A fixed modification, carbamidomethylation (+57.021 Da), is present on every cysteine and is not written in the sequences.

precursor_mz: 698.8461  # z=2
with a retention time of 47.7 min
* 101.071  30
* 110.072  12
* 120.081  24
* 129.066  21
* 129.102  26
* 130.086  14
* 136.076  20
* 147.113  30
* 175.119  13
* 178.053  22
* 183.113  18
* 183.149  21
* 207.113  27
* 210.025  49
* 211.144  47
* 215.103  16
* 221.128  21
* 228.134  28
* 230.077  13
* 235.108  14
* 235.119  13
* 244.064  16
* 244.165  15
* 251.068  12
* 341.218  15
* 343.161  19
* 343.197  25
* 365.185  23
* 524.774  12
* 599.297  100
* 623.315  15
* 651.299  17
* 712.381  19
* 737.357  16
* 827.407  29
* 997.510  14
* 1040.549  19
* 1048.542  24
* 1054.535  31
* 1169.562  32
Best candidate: GAVDGGLDIPHSMK
Confidence: firm
Calculated mass: 1395.6816 Da
Explained intensity: 58%
Backbone bonds with an ion: 9 of 13
Protein match: Large ribosomal subunit protein uL18 C-terminal eukaryotes domain-containing protein (PLOB_00010747, A0ABN8QXR0)
Identified fragments: 147.113 y1, 365.185 y3, 599.297 y5, 712.381 y6, 827.407 y7, 997.510 y9, 1054.535 y10, 1169.562 y11, 129.066 b2, 228.134 b3, 343.161 b4, 129.102 y1-H2O, 130.086 y1-NH3, 101.071 a2, 183.149 internal-IP-CO, 211.144 internal-IP, 215.103 internal-VD, 230.077 internal-DGG, 235.119 internal-PH, 110.072 H immonium

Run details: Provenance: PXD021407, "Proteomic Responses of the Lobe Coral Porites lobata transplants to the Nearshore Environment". The biological material was derived from Porites lobata. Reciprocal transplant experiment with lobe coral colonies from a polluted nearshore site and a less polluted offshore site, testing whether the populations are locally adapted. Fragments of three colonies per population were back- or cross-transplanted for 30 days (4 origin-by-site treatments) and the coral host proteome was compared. Sample details: material: coral fragment; extract: host S9 post-mitochondrial protein fraction, tryptic digest. The proteins had been digested by trypsin. Note that the data were acquired on Q Exactive with HCD fragmentation.